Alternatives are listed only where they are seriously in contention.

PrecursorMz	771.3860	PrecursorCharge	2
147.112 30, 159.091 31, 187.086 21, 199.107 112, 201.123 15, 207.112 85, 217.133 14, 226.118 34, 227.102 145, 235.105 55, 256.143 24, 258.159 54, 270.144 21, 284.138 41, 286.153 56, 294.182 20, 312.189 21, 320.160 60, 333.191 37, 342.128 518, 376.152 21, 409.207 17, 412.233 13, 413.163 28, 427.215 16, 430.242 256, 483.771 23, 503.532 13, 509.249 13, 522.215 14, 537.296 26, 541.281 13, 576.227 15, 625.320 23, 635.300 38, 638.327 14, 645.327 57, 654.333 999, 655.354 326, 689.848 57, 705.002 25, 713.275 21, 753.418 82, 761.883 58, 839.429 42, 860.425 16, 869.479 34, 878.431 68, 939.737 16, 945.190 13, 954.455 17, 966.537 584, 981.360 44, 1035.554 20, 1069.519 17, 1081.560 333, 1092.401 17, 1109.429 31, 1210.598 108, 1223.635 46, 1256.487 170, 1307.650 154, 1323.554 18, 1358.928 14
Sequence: YAPEDPTLPQPWK
Confidence: confident, 99%
Mods: none; Elemental formula: C73H104N16O21; Intensity explained: 79%; Observed mass: 1540.757 Da; Order taken from the database: T7-L8, P9-Q10
Fragment annotation:
- 147.112: y1
- 333.191: y2
- 430.242: y3
- 655.354: y5
- 869.479: y7
- 966.537: y8
- 483.771: y8^2
- 1081.560: y9
- 541.281: y9^2
- 1210.598: y10
- 1307.650: y11
- 654.333: y11^2
- 689.848: y12^2
- 235.105: b2
- 576.227: b5
- 412.233: y3-H2O
- 638.327: y5-NH3
- 645.327: y11-H2O^2
- 207.112: a2
- 199.107: int. PT
- 226.118: int. PQ
- 227.102: int. PE
- 256.143: int. PW-CO
- 284.138: int. PW
- 294.182: int. PTL-H2O
- 312.189: int. PTL
- 342.128: int. PED
- 413.163: int. APED
- 427.215: int. DPTL
- 509.249: int. PQPW
- 537.296: int. PTLPQ
- 159.091: Imm-W

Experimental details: Source species: Arabidopsis thaliana. Proteolysis: trypsin. MS instrument: Q Exactive.